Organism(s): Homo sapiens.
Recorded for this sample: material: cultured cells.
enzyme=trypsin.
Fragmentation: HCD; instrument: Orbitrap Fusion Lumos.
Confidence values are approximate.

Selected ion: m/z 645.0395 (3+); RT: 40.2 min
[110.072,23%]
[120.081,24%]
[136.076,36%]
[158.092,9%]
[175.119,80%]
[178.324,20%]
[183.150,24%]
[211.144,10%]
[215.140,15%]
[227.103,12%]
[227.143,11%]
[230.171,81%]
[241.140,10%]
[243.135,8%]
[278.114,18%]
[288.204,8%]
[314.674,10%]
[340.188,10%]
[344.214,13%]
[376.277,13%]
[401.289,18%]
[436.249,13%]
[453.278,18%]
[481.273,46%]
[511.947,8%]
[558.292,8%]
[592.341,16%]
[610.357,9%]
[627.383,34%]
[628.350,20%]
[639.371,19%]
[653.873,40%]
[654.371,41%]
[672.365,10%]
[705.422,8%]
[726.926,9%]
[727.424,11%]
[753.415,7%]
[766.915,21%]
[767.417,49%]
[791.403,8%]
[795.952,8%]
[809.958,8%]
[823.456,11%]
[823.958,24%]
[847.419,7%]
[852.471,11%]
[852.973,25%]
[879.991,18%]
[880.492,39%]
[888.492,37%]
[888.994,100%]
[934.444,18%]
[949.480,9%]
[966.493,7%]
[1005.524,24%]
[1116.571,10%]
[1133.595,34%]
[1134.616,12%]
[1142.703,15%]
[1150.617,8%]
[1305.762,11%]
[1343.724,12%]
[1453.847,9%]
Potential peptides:
* (+229.16)-GGHFYSAK(+229.16)PEILR, firm
Molecular formula: C84[13C]8H143N21[15N]2O22 | Precursor error: -1.1 ppm | Bond coverage: 10 of 12 | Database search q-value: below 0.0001 | Taxon: Homo sapiens | Precursor neutral mass: 1932.097 Da | Order not shown by the fragments: S6-A7, P9-E10
Peak annotations: 110.072 [immonium H], 120.081 [immonium F], 136.076 [immonium Y], 158.092 [y1-NH3], 175.119 [y1], 215.140 [internal EI-CO], 227.103 [internal PE], 230.171 [whole tag], 241.140 [b3²⁺], 243.135 [internal EI], 288.204 [y2], 314.674 [b4²⁺], 340.188 [internal PEI], 344.214 [b2], 401.289 [y3], 453.278 [a3], 481.273 [b3], 610.357 [y5-NH3], 627.383 [y5], 628.350 [b4], 639.371 [precursor-NH3³⁺], 653.873 [b8²⁺], 654.371 [b8²⁺ M+1], 726.926 [y10²⁺], 727.424 [y10²⁺ M+1], 766.915 [b10²⁺], 791.403 [b5], 823.456 [b11²⁺], 823.958 [y12²⁺], 879.991 [b12²⁺], 949.480 [b7], 1142.703 [y8], 1305.762 [y9]